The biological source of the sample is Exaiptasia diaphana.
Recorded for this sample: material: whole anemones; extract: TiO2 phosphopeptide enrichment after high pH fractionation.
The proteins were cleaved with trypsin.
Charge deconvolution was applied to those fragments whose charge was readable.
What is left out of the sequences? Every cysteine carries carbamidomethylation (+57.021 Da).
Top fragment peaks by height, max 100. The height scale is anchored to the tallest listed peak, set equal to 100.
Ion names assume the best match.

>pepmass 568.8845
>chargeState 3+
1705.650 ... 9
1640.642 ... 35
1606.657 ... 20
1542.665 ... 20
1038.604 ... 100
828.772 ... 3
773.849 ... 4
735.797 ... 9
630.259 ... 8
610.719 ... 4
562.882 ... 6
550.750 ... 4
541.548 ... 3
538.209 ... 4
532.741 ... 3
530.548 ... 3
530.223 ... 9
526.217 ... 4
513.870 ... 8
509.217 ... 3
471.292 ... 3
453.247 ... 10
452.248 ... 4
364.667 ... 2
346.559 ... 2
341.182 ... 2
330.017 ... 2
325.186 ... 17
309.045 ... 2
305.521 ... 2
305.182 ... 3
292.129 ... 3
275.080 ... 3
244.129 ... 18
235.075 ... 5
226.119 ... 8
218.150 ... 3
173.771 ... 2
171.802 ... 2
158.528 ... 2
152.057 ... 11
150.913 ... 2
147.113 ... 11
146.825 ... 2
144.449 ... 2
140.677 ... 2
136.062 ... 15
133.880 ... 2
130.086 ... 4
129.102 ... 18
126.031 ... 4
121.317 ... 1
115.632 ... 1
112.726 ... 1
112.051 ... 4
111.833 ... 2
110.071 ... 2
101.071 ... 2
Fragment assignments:
| m/z | ion |
|---|---|
| 110.071 | Imm-H |
| 129.102 | y1-H2O |
| 130.086 | y1-NH3 |
| 147.113 | y1 |
| 218.150 | y2 |
| 235.075 | b2 |
| 305.182 | y3 |
| 452.248 | y4 |
| 562.882 | precursor-H2O(3+) |
| 610.719 | y10(2+) |
| 630.259 | y11-H3PO4(2+) |
| 735.797 | y12(2+) |
Ranked matches:
1. M[Oxidation]SLHS[Phospho]HDSM[Oxidation]DFSAK 0.50
2. M[Oxidation]SLHSHDS[Phospho]M[Oxidation]DFSAK 0.40
The fragments leave the site open.
Observed mass: 1703.632 Da